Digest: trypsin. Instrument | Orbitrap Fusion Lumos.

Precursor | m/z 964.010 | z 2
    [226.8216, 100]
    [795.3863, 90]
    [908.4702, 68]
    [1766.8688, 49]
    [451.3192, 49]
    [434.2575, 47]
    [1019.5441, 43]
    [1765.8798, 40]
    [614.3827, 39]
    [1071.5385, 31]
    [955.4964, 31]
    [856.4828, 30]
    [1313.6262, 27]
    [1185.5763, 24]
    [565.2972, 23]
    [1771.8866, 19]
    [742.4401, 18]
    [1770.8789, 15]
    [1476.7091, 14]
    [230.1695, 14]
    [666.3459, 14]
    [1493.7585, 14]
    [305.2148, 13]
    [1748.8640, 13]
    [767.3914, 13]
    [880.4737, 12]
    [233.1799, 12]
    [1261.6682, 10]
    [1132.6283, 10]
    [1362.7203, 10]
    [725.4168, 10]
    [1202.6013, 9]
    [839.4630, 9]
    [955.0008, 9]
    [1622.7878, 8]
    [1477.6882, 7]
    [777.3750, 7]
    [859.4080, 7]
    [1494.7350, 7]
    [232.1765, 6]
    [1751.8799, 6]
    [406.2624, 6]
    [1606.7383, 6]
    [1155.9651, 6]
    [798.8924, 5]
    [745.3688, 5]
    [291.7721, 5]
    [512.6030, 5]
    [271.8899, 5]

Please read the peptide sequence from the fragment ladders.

Precursor neutral mass is 1926.005 Da (m/z 964.010, charge state 2+).

The y-ion series, read from the C-terminus, with a start of 19.018 (water plus a proton):
y1 451.3192: +432.3014 = K(+304.21)
y2 614.3827: +163.0635 = Y
y3 742.4401: +128.0574 = Q
y4 856.4828: +114.0427 = N
y5 1019.5441: +163.0613 = Y
y6 1132.6283: +113.0842 = L/I
y7 1261.6682: +129.0399 = E
y8 1362.7203: +101.0521 = T
y9 1493.7585: +131.0382 = M
Taking the last y ion from MH+ leaves 433.25 = E with the terminal +304.21

b ions: N-terminus first, starting mass one proton (1.007):
b1 434.2575: +433.2502 = E with the terminal +304.21
b2 565.2972: +131.0397 = M
b3 666.3459: +101.0487 = T
b4 795.3863: +129.0404 = E
b5 908.4702: +113.0839 = L/I
b6 1071.5385: +163.0683 = Y
b7 1185.5763: +114.0378 = N
b8 1313.6262: +128.0499 = Q
b9 1476.7091: +163.0829 = Y
Gap from the last b ion to MH+ - H2O: 432.29 = K(+304.21)

Result: [TMTpro]-EMTEIYNQYK[TMTpro], 1926.005 Da (calculated). Caveat: nothing in these steps tells L from I.

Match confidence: firm, 99%
Ion assignments: 305.2148 (cleaved tag); 406.2624 (a(1)+); 434.2575 (b(1)+); 451.3192 (y(1)+); 565.2972 (b(2)+); 614.3827 (y(2)+); 666.3459 (b(3)+); 725.4168 (y(3)-NH3+); 742.4401 (y(3)+); 767.3914 (a(4)+); 777.3750 (b(4)-H2O+); 795.3863 (b(4)+); 839.4630 (y(4)-NH3+); 856.4828 (y(4)+); 880.4737 (a(5)+); 908.4702 (b(5)+); 955.0008 (p-H2O++); 955.4964 (p-NH3++); 1019.5441 (y(5)+); 1071.5385 (b(6)+); 1132.6283 (y(6)+); 1185.5763 (b(7)+); 1261.6682 (y(7)+); 1313.6262 (b(8)+); 1362.7203 (y(8)+); 1476.7091 (b(9)+); 1493.7585 (y(9)+)